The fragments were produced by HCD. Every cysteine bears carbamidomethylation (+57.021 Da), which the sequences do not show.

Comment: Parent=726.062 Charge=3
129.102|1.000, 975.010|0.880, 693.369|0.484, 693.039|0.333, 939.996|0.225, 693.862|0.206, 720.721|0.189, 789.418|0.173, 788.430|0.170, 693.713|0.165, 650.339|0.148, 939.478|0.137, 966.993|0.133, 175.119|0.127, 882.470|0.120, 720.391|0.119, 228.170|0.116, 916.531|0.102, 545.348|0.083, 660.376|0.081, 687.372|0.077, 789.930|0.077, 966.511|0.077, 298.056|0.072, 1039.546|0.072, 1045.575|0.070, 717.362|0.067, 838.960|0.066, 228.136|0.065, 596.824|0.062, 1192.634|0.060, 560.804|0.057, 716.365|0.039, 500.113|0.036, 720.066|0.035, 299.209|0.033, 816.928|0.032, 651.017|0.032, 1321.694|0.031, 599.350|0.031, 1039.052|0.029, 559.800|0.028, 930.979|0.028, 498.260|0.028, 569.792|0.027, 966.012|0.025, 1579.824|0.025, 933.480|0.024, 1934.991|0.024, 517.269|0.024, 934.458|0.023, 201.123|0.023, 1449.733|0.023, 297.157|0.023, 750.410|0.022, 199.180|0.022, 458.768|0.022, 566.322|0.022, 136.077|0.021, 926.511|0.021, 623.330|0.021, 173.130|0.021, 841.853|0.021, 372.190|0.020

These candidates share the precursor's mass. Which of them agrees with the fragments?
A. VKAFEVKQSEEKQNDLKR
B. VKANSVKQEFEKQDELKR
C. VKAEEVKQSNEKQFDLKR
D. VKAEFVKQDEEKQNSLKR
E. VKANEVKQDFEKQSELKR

Which one? B, VKANSVKQEFEKQDELKR.

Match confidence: 99%
Annotation: 175.119 is y1; 228.170 is b2; 299.209 is b3; 372.190 is KQD internal; 458.768 is y7(2+); 545.348 is y4; 566.322 is b10(2+); 596.824 is y9(2+); 599.350 is b6; 650.339 is y16(3+); 660.376 is y5; 693.039 is y17(3+); 693.369 is y17(3+) isotope; 716.365 is y11-H2O(2+); 720.066 is precursor-H2O(3+); 720.391 is precursor-NH3(3+); 720.721 is precursor-NH3(3+) isotope; 750.410 is b13-NH3(2+); 788.430 is y6; 789.418 is y12(2+); 838.960 is y13(2+); 882.470 is y14(2+); 916.531 is y7; 930.979 is y15-NH3(2+); 939.478 is y15(2+); 966.012 is y16-H2O(2+); 966.511 is y16-NH3(2+); 975.010 is y16(2+); 1039.052 is y17(2+); 1045.575 is y8; 1192.634 is y9; 1321.694 is y10; 1449.733 is y11